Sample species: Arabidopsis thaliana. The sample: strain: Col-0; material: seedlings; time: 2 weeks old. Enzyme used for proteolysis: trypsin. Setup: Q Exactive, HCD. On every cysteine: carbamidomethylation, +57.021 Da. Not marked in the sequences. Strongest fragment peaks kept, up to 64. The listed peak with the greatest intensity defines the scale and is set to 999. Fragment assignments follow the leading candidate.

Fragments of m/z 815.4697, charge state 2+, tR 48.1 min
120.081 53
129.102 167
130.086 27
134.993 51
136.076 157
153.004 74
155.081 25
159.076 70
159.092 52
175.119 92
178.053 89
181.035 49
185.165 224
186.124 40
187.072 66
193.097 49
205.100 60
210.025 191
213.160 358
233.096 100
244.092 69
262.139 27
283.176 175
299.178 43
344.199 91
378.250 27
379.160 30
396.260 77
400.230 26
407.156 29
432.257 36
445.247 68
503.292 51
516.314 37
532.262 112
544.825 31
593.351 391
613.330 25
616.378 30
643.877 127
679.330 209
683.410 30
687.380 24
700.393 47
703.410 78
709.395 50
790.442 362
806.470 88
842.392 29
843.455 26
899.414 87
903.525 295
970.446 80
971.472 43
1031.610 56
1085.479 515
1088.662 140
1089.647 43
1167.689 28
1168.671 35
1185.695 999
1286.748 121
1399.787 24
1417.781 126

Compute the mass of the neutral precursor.
Neutral mass = 2 × (m/z − 1.00728) = 1628.925 Da.

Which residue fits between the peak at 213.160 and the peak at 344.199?
Gap 131.039: methionine (M), residue mass 131.040.

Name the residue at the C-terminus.
Arginine, i.e. R.

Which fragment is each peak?
175.119 → y1 +R
432.257 → y4 +ASV
503.292 → y5 +A
616.378 → y6 +L
703.410 → y7 +S
790.442 → y8 +S
903.525 → y9 +I
516.314 → y10^2+ +K
544.825 → y11^2+ +G
1185.695 → y12 +P
593.351 → y12^2+
1286.748 → y13 +T
643.877 → y13^2+
1417.781 → y14 +M
709.395 → y14^2+
213.160 → b2 +LV
344.199 → b3 +M
445.247 → b4 +T
1167.689 → y12-H2O
1168.671 → y12-NH3
700.393 → y14-H2O^2+
185.165 → a2
806.470 → p-H2O^2+
155.081 → internal-PG
159.076 → internal-AS
186.124 → internal-GK
205.100 → internal-MT-CO
233.096 → internal-MT
283.176 → internal-PGK
396.260 → internal-PGKI

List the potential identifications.
  LVMTPGKISSLAASVR (prob. 99%)